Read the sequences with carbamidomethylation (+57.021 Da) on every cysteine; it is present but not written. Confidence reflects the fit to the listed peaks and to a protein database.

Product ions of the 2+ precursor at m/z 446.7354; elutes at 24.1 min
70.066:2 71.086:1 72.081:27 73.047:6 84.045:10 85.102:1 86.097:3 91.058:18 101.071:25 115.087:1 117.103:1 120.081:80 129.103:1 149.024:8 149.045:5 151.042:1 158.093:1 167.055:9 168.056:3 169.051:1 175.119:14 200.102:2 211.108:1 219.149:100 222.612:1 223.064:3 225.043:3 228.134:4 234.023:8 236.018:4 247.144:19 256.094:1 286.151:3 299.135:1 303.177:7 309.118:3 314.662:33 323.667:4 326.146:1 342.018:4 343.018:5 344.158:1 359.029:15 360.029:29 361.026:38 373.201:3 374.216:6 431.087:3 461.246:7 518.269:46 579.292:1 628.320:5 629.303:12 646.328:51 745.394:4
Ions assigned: imm(V) at 72.08, imm(Q-17) at 84.05, imm(Q) at 101.07, imm(F) at 120.08, y_1-17 at 158.09, y_1 at 175.12, internal AQ at 200.10, a_2 at 219.15, y_4-17^2 at 222.61, internal VQ at 228.13, b_2 at 247.14, y_2-17 at 286.15, y_2 at 303.18, y_6-18^2 at 314.66, y_6^2 at 323.67, internal QGSA at 344.16, y_7^2 at 373.20, y_3 at 374.22, y_4 at 461.25, y_5 at 518.27, y_6-18 at 628.32, y_6-17 at 629.30, y_6 at 646.33, y_7 at 745.39
Best candidate: FVQGSAQR
Est. probability: 99%
PTMs: none
Calculated monoisotopic mass: 891.4563 Da
Precursor mass error: -0.0 ppm
Matched intensity: 71%
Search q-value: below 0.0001
Organism: Pseudomonas aeruginosa
Observed mass: 891.456 Da

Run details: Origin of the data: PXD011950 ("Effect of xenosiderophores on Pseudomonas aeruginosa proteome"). Sample organism: Pseudomonas aeruginosa PAO1. Cells lysed by sonication; protein precipitated with ammonium acetate in methanol, reduced, alkylated and digested with trypsin; nanoLC-MS/MS on an EASY-nLC 1000 with a Q Exactive Plus, label-free shotgun proteomics. Sample conditions: strain: PAO1; material: cell lysate; medium: iron-starvation medium. Peptides were generated by digestion with trypsin.